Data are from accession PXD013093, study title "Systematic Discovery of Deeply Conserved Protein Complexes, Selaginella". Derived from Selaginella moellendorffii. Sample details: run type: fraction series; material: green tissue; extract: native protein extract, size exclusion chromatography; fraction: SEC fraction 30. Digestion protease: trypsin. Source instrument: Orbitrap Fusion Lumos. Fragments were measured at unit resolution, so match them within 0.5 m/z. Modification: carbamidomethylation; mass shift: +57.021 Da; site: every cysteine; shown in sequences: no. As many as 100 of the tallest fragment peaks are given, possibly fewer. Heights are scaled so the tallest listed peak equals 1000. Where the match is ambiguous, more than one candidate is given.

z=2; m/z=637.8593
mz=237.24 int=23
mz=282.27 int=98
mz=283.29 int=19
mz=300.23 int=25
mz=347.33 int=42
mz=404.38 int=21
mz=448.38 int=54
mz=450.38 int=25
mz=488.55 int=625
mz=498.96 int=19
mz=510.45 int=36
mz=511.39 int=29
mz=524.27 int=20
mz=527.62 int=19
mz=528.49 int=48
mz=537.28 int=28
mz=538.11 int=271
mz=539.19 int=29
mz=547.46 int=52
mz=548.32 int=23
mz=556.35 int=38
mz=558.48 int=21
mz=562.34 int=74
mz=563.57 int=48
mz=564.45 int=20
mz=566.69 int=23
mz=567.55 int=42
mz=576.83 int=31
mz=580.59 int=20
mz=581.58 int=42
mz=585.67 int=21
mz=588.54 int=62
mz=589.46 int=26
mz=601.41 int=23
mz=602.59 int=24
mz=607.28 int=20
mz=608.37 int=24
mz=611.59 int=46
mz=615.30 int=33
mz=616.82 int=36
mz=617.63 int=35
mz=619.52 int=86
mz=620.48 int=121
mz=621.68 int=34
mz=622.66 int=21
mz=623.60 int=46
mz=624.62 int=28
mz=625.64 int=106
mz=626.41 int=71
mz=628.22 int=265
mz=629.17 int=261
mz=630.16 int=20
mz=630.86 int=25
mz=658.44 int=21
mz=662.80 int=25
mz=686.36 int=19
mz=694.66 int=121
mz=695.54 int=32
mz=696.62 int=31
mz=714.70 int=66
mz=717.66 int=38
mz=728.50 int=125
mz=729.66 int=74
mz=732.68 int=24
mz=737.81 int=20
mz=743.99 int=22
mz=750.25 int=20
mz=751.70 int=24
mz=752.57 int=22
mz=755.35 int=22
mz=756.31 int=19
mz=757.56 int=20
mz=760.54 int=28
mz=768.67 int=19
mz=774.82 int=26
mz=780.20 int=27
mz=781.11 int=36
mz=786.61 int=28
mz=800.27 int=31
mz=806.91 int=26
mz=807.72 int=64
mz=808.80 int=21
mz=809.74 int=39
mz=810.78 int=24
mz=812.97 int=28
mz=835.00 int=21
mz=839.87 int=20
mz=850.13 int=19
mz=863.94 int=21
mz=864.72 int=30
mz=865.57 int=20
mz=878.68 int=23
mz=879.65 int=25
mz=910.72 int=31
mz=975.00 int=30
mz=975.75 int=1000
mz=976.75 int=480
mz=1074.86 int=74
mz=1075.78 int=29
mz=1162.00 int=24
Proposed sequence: ISVPALFVTGDR
How sure: very high, 99%
Other candidates: none close
Modified residues: none | Formula: C58H95N15O17 | Monoisotopic mass: 1273.7030 Da | Mass error: +0.8 ppm | Share of listed intensity explained: 53% | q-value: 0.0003
Marked peaks: 347.33 (y3+), 448.38 (y4+), 547.46 (y5+), 694.66 (y6+), 807.72 (y7+), 878.68 (y8+), 975.75 (y9+), 488.55 (y9++), 1074.86 (y10+), 538.11 (y10++), 728.50 (b7+), 282.27 (b3-H2O+), 450.38 (b5-H2O+), 809.74 (b8-H2O+), 910.72 (b9-H2O+), 548.32 (y5+ iso1), 695.54 (y6+ iso1), 729.66 (b7+ iso1), 808.80 (y7+ iso1), 810.78 (b8-H2O+ iso1), 976.75 (y9+ iso1), 1075.78 (y10+ iso1)